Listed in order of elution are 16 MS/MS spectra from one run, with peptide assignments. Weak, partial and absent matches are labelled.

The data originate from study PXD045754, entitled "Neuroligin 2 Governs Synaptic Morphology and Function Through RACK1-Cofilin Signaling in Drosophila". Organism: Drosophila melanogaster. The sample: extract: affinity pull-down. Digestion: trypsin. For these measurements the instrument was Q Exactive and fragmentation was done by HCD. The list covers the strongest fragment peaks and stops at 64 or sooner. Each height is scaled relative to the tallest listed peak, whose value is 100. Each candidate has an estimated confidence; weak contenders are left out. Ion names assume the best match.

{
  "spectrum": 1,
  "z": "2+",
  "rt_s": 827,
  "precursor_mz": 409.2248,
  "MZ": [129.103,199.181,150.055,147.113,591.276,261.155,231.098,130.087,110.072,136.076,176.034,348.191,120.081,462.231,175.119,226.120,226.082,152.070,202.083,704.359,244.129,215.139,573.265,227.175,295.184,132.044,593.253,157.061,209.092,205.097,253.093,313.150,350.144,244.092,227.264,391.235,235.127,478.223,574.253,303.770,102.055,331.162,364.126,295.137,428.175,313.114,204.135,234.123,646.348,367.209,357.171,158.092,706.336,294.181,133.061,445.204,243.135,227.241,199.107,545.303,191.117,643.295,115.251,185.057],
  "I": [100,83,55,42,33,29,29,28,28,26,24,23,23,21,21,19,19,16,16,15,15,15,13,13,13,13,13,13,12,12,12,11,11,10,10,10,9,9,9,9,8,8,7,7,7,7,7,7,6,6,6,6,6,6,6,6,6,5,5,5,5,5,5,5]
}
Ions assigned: 102.055: immonium E; 129.103: y1-18; 130.087: y1-17; 147.113: y1; 199.181: a2; 227.175: b2; 244.129: y2-17; 261.155: y2; 331.162: y3-17; 348.191: y3; 445.204: y4-17; 462.231: y4; 573.265: y5-18; 574.253: y5-17; 591.276: y5; 704.359: y6
Candidate sequences:
1) LLENSNK (very high)
Error: +1.1 ppm | Intensity explained: 43% | Taxon: Drosophila melanogaster

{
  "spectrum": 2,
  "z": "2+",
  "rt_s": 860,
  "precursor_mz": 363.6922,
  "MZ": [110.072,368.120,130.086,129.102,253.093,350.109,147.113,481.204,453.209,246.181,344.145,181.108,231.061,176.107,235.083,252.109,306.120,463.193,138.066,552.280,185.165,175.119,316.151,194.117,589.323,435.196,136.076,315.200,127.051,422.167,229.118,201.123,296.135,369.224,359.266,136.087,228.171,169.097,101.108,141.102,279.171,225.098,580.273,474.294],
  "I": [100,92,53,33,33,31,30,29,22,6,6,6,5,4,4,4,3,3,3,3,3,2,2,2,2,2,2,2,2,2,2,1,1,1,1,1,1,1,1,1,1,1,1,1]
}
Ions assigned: 101.108: immonium K; 129.102: y1-18; 130.086: y1-17; 147.113: y1; 201.123: y2-17; 315.200: y3; 552.280: a6; 580.273: b6
Candidate sequences:
1) QDAPPAK (moderate)

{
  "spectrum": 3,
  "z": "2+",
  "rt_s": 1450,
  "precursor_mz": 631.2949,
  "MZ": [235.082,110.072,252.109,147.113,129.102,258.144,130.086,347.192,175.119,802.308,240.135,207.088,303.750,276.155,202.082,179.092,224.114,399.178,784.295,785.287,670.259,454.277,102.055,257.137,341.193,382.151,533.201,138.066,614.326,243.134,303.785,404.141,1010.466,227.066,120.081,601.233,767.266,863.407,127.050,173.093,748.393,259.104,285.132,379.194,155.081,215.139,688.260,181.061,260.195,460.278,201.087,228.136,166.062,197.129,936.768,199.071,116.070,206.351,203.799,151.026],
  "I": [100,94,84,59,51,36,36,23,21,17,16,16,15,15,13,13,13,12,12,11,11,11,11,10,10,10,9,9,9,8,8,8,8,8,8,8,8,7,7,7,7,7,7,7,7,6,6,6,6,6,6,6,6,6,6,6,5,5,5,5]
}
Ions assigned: 102.055: immonium E; 110.072: immonium H; 120.081: immonium F; 129.102: y1-18; 130.086: y1-17; 147.113: y1; 173.093: AE-28 internal; 201.087: AE internal; 202.082: SN internal; 224.114: a2; 228.136: NI internal; 235.082: b2-17; 252.109: b2; 257.137: HF-28 internal; 258.144: y2-18; 276.155: y2; 285.132: HF internal; 347.192: y3; 382.151: b3-17; 399.178: b3; 404.141: DSSN internal; 460.278: y4; 601.233: b5; 670.259: b6-18; 688.260: b6; 748.393: y7; 784.295: b7-18; 785.287: b7-17; 802.308: b7; 863.407: y8; 1010.466: y9
Candidate sequences:
1) NHFDSSNIAEK (very high)
Error: +1.4 ppm | Intensity explained: 74% | Taxon: Drosophila melanogaster

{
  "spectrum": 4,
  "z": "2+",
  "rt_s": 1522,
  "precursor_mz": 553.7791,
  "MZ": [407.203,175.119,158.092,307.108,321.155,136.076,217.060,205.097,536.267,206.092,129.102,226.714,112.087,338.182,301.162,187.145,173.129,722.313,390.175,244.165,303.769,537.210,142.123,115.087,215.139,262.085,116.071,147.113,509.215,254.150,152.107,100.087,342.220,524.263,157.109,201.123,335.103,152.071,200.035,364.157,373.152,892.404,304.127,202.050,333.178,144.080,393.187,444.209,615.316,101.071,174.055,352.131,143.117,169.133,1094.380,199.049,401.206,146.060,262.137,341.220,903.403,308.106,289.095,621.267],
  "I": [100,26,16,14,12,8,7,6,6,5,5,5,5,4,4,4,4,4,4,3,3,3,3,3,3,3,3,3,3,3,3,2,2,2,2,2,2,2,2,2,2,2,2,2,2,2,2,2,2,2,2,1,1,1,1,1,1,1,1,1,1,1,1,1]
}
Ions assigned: 101.071: immonium Q; 129.102: y1-18; 147.113: y1; 187.145: a2; 215.139: b2; 244.165: a3; 254.150: b3-18; 262.137: y2; 333.178: y3; 444.209: y4-17; 621.267: y5; 722.313: y6
Candidate sequences:
1) LTGITC[+57.0215]QADK (high)
Error: -0.1 ppm | Intensity explained: 10%

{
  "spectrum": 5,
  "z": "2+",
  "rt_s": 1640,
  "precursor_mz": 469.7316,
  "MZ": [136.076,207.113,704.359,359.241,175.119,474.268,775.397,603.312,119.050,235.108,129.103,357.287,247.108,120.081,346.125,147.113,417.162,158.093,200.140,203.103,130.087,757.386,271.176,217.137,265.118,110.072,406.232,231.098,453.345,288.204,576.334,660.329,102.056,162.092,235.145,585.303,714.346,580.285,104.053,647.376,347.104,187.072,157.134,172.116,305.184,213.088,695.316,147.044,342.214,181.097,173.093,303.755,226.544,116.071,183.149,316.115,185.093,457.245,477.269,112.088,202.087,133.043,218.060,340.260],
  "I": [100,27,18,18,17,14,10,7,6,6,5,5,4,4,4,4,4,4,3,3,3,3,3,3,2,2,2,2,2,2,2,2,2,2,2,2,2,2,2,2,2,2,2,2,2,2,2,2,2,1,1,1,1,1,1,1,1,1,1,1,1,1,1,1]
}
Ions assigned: 102.056: immonium E; 112.088: immonium R-17; 136.076: immonium Y; 158.093: y1-17; 173.093: AT internal; 175.119: y1; 187.072: DA internal; 203.103: TE-28 internal; 207.113: a2; 213.088: TE-18 internal; 231.098: TE internal; 235.108: b2; 271.176: y2-17; 288.204: y2; 316.115: EDA internal; 342.214: y3-17; 346.125: TED internal; 359.241: y3; 417.162: ATED internal; 457.245: y4-17; 474.268: y4; 585.303: y5-18; 603.312: y5; 704.359: y6; 757.386: y7-18; 775.397: y7
Candidate sequences:
1) YATEDALR (very high)
Error: -2.0 ppm | Intensity explained: 75% | Taxon: Drosophila melanogaster

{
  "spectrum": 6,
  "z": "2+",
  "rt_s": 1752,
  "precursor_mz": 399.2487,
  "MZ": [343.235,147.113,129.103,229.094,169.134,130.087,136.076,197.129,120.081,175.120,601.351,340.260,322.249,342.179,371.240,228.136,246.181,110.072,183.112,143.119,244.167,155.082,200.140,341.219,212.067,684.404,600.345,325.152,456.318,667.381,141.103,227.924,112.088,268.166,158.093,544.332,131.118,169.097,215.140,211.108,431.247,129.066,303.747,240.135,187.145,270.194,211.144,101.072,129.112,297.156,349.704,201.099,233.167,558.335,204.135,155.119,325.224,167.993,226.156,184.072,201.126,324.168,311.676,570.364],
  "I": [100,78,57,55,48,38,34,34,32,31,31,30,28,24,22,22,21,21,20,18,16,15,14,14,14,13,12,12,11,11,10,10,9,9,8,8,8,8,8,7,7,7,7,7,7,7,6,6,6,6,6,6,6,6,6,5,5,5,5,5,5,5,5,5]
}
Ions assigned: 129.103: y1-18; 130.087: y1-17; 147.113: y1; 200.140: a2; 211.108: b2-17; 228.136: b2; 246.181: y2; 324.168: b3-18; 325.152: b3-17; 325.224: y3-18; 342.179: b3; 343.235: y3; 456.318: y4; 570.364: y5; 667.381: y6-17; 684.404: y6
Candidate sequences:
1) INNLPVK (very high)
Error: +2.7 ppm | Intensity explained: 38%

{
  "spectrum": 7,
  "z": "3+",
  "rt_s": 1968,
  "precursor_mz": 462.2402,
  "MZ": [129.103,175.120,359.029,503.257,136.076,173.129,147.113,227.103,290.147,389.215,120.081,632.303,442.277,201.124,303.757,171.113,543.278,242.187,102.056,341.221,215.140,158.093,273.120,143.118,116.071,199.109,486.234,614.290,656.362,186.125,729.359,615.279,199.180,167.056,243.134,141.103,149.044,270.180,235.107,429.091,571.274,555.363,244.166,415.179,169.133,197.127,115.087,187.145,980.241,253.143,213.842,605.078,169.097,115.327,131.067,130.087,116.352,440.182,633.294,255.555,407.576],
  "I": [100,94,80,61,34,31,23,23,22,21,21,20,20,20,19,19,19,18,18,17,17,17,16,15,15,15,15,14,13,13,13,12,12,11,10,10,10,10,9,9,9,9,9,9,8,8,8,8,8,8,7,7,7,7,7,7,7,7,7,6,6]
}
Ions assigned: 102.056: immonium E; 158.093: y1-17; 169.133: b3-18^2; 175.120: y1; 242.187: b2; 273.120: y2-17; 290.147: y2; 389.215: y3; 486.234: y4-17; 503.257: y4; 614.290: y5-18; 615.279: y5-17; 632.303: y5; 656.362: b6; 729.359: y6
Candidate sequences:
1) IKLEGDPENVDR (very high)
Error: -0.5 ppm | Intensity explained: 33% | Taxon: Drosophila melanogaster

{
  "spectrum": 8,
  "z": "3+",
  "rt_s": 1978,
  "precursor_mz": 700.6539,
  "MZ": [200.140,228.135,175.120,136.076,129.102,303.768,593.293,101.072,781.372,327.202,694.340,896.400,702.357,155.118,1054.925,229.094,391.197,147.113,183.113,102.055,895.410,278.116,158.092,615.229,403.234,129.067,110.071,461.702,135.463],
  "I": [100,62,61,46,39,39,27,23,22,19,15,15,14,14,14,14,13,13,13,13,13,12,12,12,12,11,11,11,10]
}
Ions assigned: 101.072: immonium Q; 102.055: immonium E; 136.076: immonium Y; 158.092: y1-17; 175.120: y1; 200.140: a2; 228.135: b2; 278.116: NY internal; 327.202: b3; 391.197: y3; 593.293: y5; 694.340: y6; 781.372: y7; 895.410: y8
Candidate sequences:
1) NLVQNYDEQTNSTTTSER (high)
Error: -0.2 ppm | Intensity explained: 64%

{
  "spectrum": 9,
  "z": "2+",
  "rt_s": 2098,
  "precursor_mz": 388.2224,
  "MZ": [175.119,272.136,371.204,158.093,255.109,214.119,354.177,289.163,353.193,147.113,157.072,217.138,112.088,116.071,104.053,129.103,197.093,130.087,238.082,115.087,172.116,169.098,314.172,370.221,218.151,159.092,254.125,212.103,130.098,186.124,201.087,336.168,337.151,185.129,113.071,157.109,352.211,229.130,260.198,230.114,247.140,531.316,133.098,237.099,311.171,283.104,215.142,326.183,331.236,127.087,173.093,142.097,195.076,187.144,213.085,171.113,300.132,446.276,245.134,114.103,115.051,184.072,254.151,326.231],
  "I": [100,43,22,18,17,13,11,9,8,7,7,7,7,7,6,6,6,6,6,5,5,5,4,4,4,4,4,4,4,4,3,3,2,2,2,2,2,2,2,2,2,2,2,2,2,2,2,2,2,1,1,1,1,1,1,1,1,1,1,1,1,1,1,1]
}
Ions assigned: 104.053: immonium M; 129.103: y1-18; 130.087: y1-17; 147.113: y1; 217.138: a2; 218.151: y2; 245.134: b2; 331.236: y3; 531.316: y5
Candidate sequences:
1) MLAELAK (high)
Error: -0.9 ppm | Intensity explained: 10% | Taxon: Drosophila melanogaster

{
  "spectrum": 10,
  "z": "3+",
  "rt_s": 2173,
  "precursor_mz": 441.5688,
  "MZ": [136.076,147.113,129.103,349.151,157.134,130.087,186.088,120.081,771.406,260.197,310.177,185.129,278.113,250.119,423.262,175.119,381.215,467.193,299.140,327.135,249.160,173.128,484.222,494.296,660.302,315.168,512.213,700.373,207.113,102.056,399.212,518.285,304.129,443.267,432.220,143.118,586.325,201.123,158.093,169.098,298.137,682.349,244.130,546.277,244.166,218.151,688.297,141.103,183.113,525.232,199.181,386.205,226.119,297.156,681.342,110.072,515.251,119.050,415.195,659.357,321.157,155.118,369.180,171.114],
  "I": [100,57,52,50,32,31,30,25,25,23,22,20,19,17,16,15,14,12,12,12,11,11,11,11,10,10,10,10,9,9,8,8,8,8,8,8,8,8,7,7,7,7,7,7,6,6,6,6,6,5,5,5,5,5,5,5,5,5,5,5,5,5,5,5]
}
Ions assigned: 102.056: immonium E; 129.103: y1-18; 130.087: y1-17; 136.076: immonium Y; 147.113: y1; 226.119: b2-18; 244.130: b2; 297.156: b3-18; 298.137: b3-17; 310.177: y2; 315.168: b3; 369.180: b4-17; 381.215: y3; 386.205: b4; 494.296: y4; 515.251: b5
Candidate sequences:
1) KDAAENSLIAYK (very high)
Error: -2.4 ppm | Intensity explained: 38%

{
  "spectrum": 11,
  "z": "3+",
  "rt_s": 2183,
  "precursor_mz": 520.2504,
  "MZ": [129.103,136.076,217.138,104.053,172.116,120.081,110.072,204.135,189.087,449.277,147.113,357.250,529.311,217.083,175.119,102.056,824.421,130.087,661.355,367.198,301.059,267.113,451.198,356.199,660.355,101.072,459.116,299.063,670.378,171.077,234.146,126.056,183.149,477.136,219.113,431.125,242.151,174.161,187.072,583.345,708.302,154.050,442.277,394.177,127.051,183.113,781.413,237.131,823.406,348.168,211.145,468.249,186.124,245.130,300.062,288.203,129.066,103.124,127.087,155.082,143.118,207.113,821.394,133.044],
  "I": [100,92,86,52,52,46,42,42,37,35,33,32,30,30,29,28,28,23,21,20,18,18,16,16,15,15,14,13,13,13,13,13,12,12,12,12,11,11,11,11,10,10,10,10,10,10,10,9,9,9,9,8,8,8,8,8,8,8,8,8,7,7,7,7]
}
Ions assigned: 101.072: immonium Q; 102.056: immonium E; 104.053: immonium M; 110.072: immonium H; 129.103: y1-18; 130.087: y1-17; 133.044: immonium C(cam); 147.113: y1; 217.138: a2; 234.146: y2; 242.151: LGA internal; 245.130: b2; 394.177: y3; 451.198: y4; 708.302: y7
Candidate sequences:
1) MIQVHELGAEGC[+57.0215]SK (very high)
Error: +0.9 ppm | Intensity explained: 34% | Taxon: Drosophila melanogaster

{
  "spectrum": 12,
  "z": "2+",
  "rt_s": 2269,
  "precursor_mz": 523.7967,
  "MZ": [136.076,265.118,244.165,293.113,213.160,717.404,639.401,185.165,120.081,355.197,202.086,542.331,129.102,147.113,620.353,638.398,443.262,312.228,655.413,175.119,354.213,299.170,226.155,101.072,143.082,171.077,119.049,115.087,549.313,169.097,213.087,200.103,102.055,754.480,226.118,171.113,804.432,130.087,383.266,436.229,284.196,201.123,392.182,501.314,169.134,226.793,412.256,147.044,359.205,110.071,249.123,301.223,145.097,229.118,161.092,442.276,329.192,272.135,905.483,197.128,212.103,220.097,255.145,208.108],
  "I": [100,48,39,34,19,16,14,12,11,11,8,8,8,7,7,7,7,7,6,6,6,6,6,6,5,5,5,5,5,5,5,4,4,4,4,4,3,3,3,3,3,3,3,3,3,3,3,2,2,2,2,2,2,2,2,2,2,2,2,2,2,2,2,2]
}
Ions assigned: 101.072: immonium Q; 102.055: immonium E; 129.102: y1-18; 130.087: y1-17; 136.076: immonium Y; 147.113: y1; 171.113: VA internal; 185.165: VL-28 internal; 200.103: AQ internal; 201.123: EV-28 internal; 213.160: VL internal; 226.118: QP internal; 226.155: y2-18; 229.118: EV internal; 244.165: y2; 265.118: a2; 284.196: LVA internal; 293.113: b2; 299.170: VAQ internal; 312.228: VLV internal; 354.213: y3-18; 355.197: y3-17; 383.266: VLVA internal; 392.182: b3; 412.256: LVAQ internal; 443.262: y4; 542.331: y5; 655.413: y6; 754.480: y7
Candidate sequences:
1) YEVLVAQPK (very high)
Error: -1.9 ppm | Intensity explained: 71% | Taxon: Drosophila melanogaster

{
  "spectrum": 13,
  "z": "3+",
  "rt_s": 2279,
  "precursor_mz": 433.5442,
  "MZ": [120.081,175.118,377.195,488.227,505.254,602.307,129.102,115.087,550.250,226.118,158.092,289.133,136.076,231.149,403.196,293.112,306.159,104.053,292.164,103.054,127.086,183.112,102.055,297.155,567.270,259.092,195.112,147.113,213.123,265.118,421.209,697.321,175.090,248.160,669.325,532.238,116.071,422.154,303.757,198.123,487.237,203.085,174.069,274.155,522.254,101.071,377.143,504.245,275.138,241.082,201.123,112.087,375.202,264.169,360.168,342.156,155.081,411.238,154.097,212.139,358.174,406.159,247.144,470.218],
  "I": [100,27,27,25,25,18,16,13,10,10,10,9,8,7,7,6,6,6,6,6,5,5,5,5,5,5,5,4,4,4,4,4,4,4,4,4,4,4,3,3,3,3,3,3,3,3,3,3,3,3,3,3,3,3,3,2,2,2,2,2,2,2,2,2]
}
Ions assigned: 101.071: immonium Q; 102.055: immonium E; 104.053: immonium M; 112.087: immonium R-17; 120.081: immonium F; 136.076: immonium Y; 158.092: y1-17; 175.090: AM-28 internal; 175.118: y1; 198.123: PQ-28 internal; 203.085: AM internal; 226.118: PQ internal; 241.082: EE-18 internal; 259.092: EE internal; 264.169: a2; 265.118: YE-28 internal; 274.155: b2-18; 275.138: b2-17; 289.133: y2-17; 292.164: b2; 293.112: YE internal; 297.155: PQA internal; 306.159: y2; 360.168: y3-17; 377.195: y3; 403.196: b3-18; 406.159: EEF internal; 421.209: b3; 422.154: YEE internal; 488.227: y4-17; 505.254: y4; 522.254: a4; 532.238: b4-18; 550.250: b4; 602.307: y5; 669.325: a5; 697.321: b5
Candidate sequences:
1) KYEEFPQAMR (very high)
Error: -1.3 ppm | Intensity explained: 76% | Taxon: Drosophila melanogaster

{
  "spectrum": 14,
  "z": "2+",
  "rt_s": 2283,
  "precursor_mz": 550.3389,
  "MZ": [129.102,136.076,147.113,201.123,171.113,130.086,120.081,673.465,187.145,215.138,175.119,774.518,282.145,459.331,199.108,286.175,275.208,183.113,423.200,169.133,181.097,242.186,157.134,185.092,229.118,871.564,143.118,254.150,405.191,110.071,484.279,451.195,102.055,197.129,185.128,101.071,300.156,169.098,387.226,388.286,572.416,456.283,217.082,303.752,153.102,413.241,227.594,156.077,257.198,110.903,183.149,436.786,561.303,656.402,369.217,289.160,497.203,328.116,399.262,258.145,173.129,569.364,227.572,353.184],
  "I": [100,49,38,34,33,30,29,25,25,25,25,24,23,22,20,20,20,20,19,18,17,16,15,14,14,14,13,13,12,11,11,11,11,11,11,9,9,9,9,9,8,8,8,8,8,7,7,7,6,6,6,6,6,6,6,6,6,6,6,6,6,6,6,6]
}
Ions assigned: 129.102: y1-18; 130.086: y1-17; 147.113: y1; 201.123: a2; 229.118: b2; 257.198: y2-18; 275.208: y2; 282.145: PTT-18 internal; 286.175: TIA internal; 300.156: PTT internal; 387.226: TTIA internal; 388.286: y3; 399.262: TIAL internal; 413.241: PTTI internal; 459.331: y4; 484.279: PTTIA internal; 572.416: y5; 673.465: y6; 774.518: y7; 871.564: y8
Candidate sequences:
1) LDPTTIALKK (very high)
Error: -1.5 ppm | Intensity explained: 43% | Taxon: Drosophila melanogaster

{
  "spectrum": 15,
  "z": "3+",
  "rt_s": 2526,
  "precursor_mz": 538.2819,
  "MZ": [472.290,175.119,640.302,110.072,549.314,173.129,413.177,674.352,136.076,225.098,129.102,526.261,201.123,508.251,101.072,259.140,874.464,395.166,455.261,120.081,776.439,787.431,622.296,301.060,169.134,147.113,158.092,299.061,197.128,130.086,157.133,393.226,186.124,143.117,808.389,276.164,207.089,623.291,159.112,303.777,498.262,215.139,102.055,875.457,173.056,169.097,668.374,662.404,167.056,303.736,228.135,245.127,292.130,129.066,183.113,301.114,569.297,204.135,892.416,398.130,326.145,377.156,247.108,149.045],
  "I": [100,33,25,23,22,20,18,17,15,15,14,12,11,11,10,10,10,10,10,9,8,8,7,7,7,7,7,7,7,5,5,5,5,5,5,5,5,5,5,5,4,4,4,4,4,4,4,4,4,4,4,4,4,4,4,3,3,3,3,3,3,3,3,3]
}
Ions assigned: 110.072: immonium H; 158.092: y1-17; 169.134: PV-28 internal; 173.129: SI-28 internal; 175.119: y1; 183.113: SI-18 internal; 197.128: PV internal; 201.123: SI internal; 207.089: b4^2; 225.098: b2; 228.135: y4-17^2; 259.140: y2-17; 276.164: y2; 326.145: b3; 395.166: b4-18; 413.177: b4; 455.261: y4-17; 472.290: y4; 508.251: b5-18; 526.261: b5; 569.297: y5-18; 622.296: b6-18; 640.302: b6; 674.352: y6; 787.431: y7; 808.389: b8-18; 874.464: y8
Candidate sequences:
1) HSTSINVSLSDPVTR (very high)
Error: +1.4 ppm | Intensity explained: 65% | Taxon: Drosophila melanogaster

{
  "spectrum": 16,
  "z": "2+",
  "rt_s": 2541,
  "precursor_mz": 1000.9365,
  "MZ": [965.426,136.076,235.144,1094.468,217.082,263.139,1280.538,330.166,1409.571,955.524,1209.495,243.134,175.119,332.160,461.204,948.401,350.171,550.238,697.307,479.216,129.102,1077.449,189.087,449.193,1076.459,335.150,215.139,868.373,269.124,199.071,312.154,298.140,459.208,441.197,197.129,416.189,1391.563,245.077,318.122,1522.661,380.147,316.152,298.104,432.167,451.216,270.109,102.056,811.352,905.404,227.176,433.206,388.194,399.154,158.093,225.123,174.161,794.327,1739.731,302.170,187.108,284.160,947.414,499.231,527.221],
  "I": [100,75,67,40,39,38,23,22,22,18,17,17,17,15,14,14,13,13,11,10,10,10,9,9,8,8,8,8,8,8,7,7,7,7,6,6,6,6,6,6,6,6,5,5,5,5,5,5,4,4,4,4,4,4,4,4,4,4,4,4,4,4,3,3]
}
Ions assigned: 102.056: immonium E; 136.076: immonium Y; 158.093: y1-17; 175.119: y1; 187.108: VS internal; 189.087: SE-28 internal; 199.071: SE-18 internal; 215.139: EI-28 internal; 217.082: SE internal; 225.123: EI-18 internal; 235.144: a2; 243.134: EI internal; 245.077: DE internal; 263.139: b2; 269.124: PGN internal; 298.140: VSE-18 internal; 312.154: SEI-18 internal; 316.152: VSE internal; 318.122: y2-17; 330.166: SEI internal; 332.160: b3-18; 335.150: y2; 350.171: b3; 399.154: DEPG internal; 416.189: PGNF internal; 432.167: y3-17; 449.193: y3; 451.216: a4; 459.208: SEIE internal; 461.204: b4-18; 479.216: b4; 550.238: y4; 697.307: y5; 794.327: y6-17; 811.352: y6; 868.373: y7; 947.414: y8-18; 948.401: y8-17; 965.426: y8; 1076.459: y9-18; 1077.449: y9-17; 1094.468: y9; 1209.495: y10; 1280.538: y11; 1391.563: y12-18; 1409.571: y12; 1522.661: y13
Candidate sequences:
1) YVSEIEADEPGNFTNC[+57.0215]R (very high)
Error: +0.1 ppm | Intensity explained: 89%